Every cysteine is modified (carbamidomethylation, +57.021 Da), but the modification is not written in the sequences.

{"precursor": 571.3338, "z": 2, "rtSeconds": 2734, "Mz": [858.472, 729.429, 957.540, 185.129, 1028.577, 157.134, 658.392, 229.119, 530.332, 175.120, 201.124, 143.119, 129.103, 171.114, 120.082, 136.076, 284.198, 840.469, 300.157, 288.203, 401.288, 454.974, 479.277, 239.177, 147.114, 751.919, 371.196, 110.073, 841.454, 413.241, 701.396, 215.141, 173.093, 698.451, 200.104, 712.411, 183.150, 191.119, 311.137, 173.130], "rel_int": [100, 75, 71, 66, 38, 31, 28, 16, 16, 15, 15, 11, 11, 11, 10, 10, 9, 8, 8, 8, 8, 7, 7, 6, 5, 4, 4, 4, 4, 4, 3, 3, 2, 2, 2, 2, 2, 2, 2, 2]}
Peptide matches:
  IAVEAQEILR: confident, 99%
Mods: none
Precursor mass error: +2.4 ppm
Bonds covered: 9 of 9
Protein's organism: Homo sapiens
Order not shown by the fragments: none
What each peak is: 858.472 y7; 729.429 y6; 957.540 y8; 185.129 b2; 1028.577 y9; 157.134 a2; 658.392 y5; 229.119 internal VE; 530.332 y4; 175.120 y1; 201.124 internal VE-28; 143.119 internal AV-28; 171.114 internal AV; 284.198 b3; 840.469 y7-18; 300.157 internal AVE; 288.203 y2; 401.288 y3; 479.277 y8^2; 371.196 internal QEI; 413.241 b4; 200.104 internal AQ

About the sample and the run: Sample source (organism): Homo sapiens. MS2 fragmentation method: HCD.